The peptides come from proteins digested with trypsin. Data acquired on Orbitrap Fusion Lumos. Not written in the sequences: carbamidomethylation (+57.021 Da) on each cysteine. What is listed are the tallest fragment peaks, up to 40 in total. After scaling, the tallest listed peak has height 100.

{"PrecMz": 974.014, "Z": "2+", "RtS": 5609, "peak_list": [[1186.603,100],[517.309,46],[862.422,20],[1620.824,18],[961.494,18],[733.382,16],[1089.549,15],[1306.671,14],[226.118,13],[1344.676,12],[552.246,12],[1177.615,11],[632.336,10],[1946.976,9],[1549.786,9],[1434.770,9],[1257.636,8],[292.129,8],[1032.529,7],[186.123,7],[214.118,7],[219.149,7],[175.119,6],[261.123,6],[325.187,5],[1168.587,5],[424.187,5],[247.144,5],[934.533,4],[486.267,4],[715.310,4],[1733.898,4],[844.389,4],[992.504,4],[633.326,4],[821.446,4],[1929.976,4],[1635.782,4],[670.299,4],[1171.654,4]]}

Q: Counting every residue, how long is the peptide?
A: It contains 16 residues.

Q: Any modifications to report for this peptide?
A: No, there is none to report.

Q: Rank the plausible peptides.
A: NVIADKENEIEQLLYR 99%

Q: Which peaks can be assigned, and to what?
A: y1 = 175.119, a2 = 186.123, b2 = 214.118, y6 = 821.446, y7 = 934.533, y9 = 1177.615, y10 = 1306.671, y11 = 1434.770, y12 = 1549.786, y13 = 1620.824, y14 = 1733.898

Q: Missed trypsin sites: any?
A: Yes: after K6 (1 in all).

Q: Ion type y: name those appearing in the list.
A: y1, y6, y7, y9, y10, y11, y12, y13 and y14.